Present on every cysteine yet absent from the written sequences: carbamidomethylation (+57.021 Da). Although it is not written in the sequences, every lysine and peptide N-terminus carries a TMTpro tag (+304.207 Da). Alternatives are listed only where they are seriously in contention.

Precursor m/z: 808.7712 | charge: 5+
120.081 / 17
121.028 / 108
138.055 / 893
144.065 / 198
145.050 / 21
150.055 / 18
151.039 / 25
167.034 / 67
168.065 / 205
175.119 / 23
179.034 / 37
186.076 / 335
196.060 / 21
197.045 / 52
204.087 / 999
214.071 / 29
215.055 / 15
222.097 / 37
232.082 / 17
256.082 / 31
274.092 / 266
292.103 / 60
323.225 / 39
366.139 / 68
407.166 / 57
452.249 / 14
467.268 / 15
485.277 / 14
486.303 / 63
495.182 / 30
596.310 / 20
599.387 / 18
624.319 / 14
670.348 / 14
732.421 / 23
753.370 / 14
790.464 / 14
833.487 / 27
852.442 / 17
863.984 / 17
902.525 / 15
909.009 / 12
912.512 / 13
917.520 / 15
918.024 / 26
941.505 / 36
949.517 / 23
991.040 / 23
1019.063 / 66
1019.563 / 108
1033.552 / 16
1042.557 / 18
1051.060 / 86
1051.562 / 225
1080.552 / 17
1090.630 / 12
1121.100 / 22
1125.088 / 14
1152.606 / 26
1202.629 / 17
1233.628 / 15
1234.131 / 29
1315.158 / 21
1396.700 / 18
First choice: M(ox)IENGSLSFLPTLR carrying about 2142 Da of N-glycan of unsettled composition [0.90]
Precursor neutral mass: 4038.820 Da
Peak annotations: 120.081 -> immonium F, 138.055 -> ox HexNAc fragment, 144.065 -> ox HexNAc fragment, 168.065 -> ox HexNAc-2H2O, 175.119 -> y1, 186.076 -> ox HexNAc-H2O, 204.087 -> ox HexNAc, 274.092 -> ox NeuAc-H2O, 292.103 -> ox NeuAc, 366.139 -> ox HexHexNAc, 452.249 -> b1, 486.303 -> y4, 599.387 -> y5, 833.487 -> y7, 949.517 -> Y0(2+), 1051.060 -> Y1(2+), 1090.630 -> y10, 1233.628 -> Y3(2+), 1234.131 -> Y3(2+) M+1

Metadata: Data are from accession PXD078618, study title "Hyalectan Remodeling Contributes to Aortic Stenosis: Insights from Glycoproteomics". Species: Homo sapiens. Sample details: material: aortic valve leaflet; extract: guanidine HCl extract, glycopeptide enriched (HILIC-Z); multiplexed groups: control valve, noncalcified and calcified regions of diseased valve, pooled reference. Proteolytic enzyme: trypsin. Spectra were recorded on Orbitrap Ascend using HCD fragmentation.